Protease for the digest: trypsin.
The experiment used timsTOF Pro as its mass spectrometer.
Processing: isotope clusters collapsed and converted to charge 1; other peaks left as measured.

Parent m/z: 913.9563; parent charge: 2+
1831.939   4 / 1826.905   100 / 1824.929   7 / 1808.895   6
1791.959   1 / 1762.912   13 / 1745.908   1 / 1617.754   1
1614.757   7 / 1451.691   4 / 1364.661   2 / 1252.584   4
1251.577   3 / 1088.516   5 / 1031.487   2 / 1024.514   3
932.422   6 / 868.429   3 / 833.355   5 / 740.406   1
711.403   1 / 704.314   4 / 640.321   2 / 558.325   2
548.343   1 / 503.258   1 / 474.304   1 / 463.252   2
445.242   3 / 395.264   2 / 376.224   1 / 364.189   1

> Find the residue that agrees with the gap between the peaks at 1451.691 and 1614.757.
The difference is 163.066, which corresponds to tyrosine (Y), residue mass 163.063.

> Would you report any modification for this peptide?
Yes. Modification list: oxidation on M15.

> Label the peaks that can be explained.
m/z 704.314: y6
m/z 833.355: y7 +E
m/z 932.422: y8 +V
m/z 1031.487: y9 +V
m/z 1088.516: y10 +G
m/z 1251.577: y11 +Y
m/z 1364.661: y12 +L
m/z 1451.691: y13 +S
m/z 1614.757: y14 +Y
m/z 376.224: b3 +VLY
m/z 463.252: b4 +S
m/z 503.258: y5-CH4SO
m/z 868.429: y8-CH4SO
m/z 1024.514: y10-CH4SO
m/z 445.242: b4-H2O
m/z 558.325: b5-H2O
m/z 1826.905: prec
m/z 364.189: internal LYS
m/z 1252.584: y11 iso1

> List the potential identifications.
* VLYSLYGVVEHSGTM(ox)R	99%

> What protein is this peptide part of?
Ubiquitin carboxyl-terminal hydrolase 16 (Usp16, Q99LG0), residues 741 to 756.

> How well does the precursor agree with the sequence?
The computed m/z is 913.9589; the error is therefore -2.9 ppm.